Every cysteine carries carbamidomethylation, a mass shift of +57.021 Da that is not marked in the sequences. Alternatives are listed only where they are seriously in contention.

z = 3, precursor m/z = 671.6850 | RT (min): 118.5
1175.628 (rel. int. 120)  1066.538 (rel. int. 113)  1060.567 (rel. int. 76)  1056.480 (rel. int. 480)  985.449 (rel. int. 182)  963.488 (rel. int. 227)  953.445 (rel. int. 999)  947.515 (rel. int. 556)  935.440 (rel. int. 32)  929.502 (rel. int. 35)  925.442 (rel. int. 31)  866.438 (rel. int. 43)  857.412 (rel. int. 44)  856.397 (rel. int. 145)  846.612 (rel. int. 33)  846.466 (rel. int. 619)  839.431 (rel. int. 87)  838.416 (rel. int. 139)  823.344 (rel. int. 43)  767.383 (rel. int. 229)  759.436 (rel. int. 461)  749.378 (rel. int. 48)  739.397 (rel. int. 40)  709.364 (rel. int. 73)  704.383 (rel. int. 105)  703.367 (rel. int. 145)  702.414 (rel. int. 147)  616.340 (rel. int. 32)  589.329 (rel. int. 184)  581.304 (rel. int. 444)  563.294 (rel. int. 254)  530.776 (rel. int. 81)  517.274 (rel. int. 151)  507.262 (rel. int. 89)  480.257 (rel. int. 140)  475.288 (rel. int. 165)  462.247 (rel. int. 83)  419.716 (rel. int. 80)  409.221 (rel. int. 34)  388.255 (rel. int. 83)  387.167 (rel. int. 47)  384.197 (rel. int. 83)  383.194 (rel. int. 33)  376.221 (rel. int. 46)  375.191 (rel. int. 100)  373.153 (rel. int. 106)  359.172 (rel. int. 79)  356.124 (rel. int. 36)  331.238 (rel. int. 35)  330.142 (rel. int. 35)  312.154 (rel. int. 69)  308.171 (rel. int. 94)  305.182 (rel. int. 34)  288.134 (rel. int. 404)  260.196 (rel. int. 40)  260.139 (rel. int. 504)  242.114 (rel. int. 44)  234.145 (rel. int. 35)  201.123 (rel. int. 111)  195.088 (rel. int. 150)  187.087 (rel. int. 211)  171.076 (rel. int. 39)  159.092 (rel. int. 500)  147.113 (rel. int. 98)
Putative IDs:
#1 HGITATWADLTSGLNSGAIK, 0.99
Mods: none
Calculated mass: 2012.0327 Da
Error: +0.2 ppm
Share of listed intensity explained: 72%
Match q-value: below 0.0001
Observed mass: 2012.033 Da
Order not shown by the fragments: H1-G2
Fragment ions:
1175.628 (rel. int. 120) [y12]  1066.538 (rel. int. 113) [b10]  1060.567 (rel. int. 76) [unknown]  1056.480 (rel. int. 480) [unknown]  985.449 (rel. int. 182) [unknown]  963.488 (rel. int. 227) [unknown]  953.445 (rel. int. 999) [b9]  947.515 (rel. int. 556) [y10]  935.440 (rel. int. 32) [b9-18]  929.502 (rel. int. 35) [y10-18]  925.442 (rel. int. 31) [unknown]  866.438 (rel. int. 43) [unknown]  857.412 (rel. int. 44) [unknown]  856.397 (rel. int. 145) [unknown]  846.612 (rel. int. 33) [unknown]  846.466 (rel. int. 619) [y9]  839.431 (rel. int. 87) [unknown]  838.416 (rel. int. 139) [b8]  823.344 (rel. int. 43) [unknown]  767.383 (rel. int. 229) [b7]  759.436 (rel. int. 461) [y8]  749.378 (rel. int. 48) [b7-18]  739.397 (rel. int. 40) [unknown]  709.364 (rel. int. 73) [unknown]  704.383 (rel. int. 105) [unknown]  703.367 (rel. int. 145) [unknown]  702.414 (rel. int. 147) [y7]  616.340 (rel. int. 32) [unknown]  589.329 (rel. int. 184) [y6]  581.304 (rel. int. 444) [b6]  563.294 (rel. int. 254) [b6-18]  530.776 (rel. int. 81) [unknown]  517.274 (rel. int. 151) [unknown]  507.262 (rel. int. 89) [unknown]  480.257 (rel. int. 140) [b5]  475.288 (rel. int. 165) [y5]  462.247 (rel. int. 83) [b5-18]  419.716 (rel. int. 80) [b8^2+]  409.221 (rel. int. 34) [b4]  388.255 (rel. int. 83) [y4]  387.167 (rel. int. 47) [unknown]  384.197 (rel. int. 83) [b7^2+]  383.194 (rel. int. 33) [unknown]  376.221 (rel. int. 46) [unknown]  375.191 (rel. int. 100) [b7-18^2+]  373.153 (rel. int. 106) [WAD internal]  359.172 (rel. int. 79) [ATW internal]  356.124 (rel. int. 36) [unknown]  331.238 (rel. int. 35) [y3]  330.142 (rel. int. 35) [NSGA internal]  312.154 (rel. int. 69) [unknown]  308.171 (rel. int. 94) [b3]  305.182 (rel. int. 34) [unknown]  288.134 (rel. int. 404) [TW internal]  260.196 (rel. int. 40) [y2]  260.139 (rel. int. 504) [TW-28 internal]  242.114 (rel. int. 44) [unknown]  234.145 (rel. int. 35) [unknown]  201.123 (rel. int. 111) [unknown]  195.088 (rel. int. 150) [b2]  187.087 (rel. int. 211) [unknown]  171.076 (rel. int. 39) [unknown]  159.092 (rel. int. 500) [imm. W]  147.113 (rel. int. 98) [y1]

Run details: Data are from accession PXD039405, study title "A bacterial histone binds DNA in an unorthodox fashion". The sample: organism: Bdellovibrio bacteriovorus; material: cells; extract: whole cell extract; method: Q Exactive, HCD, 120 min gradient. Digested with trypsin. Tandem mass spectra were obtained by HCD.